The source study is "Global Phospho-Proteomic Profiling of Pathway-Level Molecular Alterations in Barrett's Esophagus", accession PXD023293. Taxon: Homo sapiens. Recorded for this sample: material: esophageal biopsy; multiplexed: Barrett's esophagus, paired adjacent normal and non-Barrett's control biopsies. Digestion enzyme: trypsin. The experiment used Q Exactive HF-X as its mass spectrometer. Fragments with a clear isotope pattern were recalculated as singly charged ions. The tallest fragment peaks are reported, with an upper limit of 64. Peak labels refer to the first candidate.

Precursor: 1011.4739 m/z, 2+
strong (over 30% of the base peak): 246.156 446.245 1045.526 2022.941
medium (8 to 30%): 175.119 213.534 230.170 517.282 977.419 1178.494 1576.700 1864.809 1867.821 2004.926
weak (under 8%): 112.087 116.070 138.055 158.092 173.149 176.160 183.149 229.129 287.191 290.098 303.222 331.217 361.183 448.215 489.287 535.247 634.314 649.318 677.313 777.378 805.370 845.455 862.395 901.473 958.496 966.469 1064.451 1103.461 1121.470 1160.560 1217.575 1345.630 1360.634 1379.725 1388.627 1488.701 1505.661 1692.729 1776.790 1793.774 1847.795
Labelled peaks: y1 (175.119) | y2 (246.156) | y3 (361.183) | y4 (448.215) | y5 (535.247) | y6 (634.314) | y9 (901.473) | y10 (958.496) | y11 (1045.526) | y12 (1160.560) | y13 (1217.575) | y14 (1345.630) | y15 (1505.661) | y16 (1576.700) | b1 (331.217) | b2 (446.245) | b3 (517.282) | b4 (677.313) | b5 (805.370) | b6 (862.395) | b7 (977.419) | b8 (1064.451) | b9 (1121.470) | b10 (1178.494) | b12 (1388.627) | b16 (1776.790) | y1-NH3 (158.092) | y2-NH3 (229.129) | b9-H2O (1103.461) | a1 (303.222) | a3 (489.287) | a4 (649.318) | a5 (777.378) | a12 (1360.634) | SSD internal (290.098) | imm(R-NH3) (112.087) | tag ion (230.170)
Best hit: [TMT6plex]-TDAC[Carbamidomethyl]QGDSGGPLVSSDAR, secure, 99%
Modified residues: a TMT 6/10/11-plex tag on the N-terminus and carbamidomethylation on C4; Calculated monoisotopic mass: 2020.9323 Da; Share of listed intensity explained: 64%; Cleavages seen: 16 of 17; Source protein: Transmembrane protease serine 11E (TMPRSS11E, Q9UL52); Organism: Homo sapiens; Neutral mass: 2020.933 Da; Residues whose order the peaks leave open: P11-L12